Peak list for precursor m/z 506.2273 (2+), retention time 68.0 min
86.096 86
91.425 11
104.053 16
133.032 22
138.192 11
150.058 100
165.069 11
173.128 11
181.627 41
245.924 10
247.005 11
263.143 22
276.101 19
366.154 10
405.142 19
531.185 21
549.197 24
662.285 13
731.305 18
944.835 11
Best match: M[Oxidation]QEGSLSLM (firm)
Molecular formula: C40H70N10O16S2 | Error: -1.2 ppm | Protein match: Acetyl-coenzyme A carboxylase carboxyl transferase subunit beta, chloroplastic (accD, P56765) | Order taken from the database: M1-Q2, G4-S5
Fragment assignments:
150.058: y1
86.096: Imm-L/I
549.197: b5
263.143: y2
531.185: b5-H2O
276.101: b2
405.142: b3
731.305: b7-H2O
104.053: Imm-M
662.285: b6

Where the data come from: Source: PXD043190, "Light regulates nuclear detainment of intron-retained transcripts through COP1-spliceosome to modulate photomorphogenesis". Derived from Arabidopsis thaliana. Conditions of this sample: genotype: DCS2 overexpression (YFP tag); treatment: immunoprecipitation bait DCS2 (YFP tag). Enzymatic digestion was performed using trypsin. Mass spectrometer Orbitrap Fusion, fragmentation HCD.